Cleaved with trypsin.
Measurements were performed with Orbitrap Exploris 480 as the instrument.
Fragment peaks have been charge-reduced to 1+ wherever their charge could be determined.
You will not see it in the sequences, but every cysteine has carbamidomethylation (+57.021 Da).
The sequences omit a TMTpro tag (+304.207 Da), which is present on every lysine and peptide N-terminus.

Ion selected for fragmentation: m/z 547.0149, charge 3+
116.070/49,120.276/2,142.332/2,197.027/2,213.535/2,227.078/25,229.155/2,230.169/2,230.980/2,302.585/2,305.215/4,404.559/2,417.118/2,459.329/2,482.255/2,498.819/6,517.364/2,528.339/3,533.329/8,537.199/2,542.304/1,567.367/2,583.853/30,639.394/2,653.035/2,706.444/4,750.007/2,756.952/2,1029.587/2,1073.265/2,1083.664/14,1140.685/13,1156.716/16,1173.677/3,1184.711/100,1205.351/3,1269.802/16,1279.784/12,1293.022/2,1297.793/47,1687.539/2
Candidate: KTTGSTILLP - almost certain, 99%
Molecular formula: C62[13C]14H133N13[15N]4O21
Calculated monoisotopic mass: 1638.0213 Da
Precursor mass error: +1.0 ppm
Precursor neutral mass: 1638.023 Da
Order taken from the database: K1-G4
Explained peaks: 1184.711 -> b6; 116.070 -> y1; 1297.793 -> b7; 583.853 -> b6-H2O²⁺; 1269.802 -> a7; 1156.716 -> a6; 1083.664 -> b5; 1279.784 -> b7-H2O; 533.329 -> b5-H2O²⁺; 498.819 -> b4²⁺; 305.215 -> intact tag; 229.155 -> y2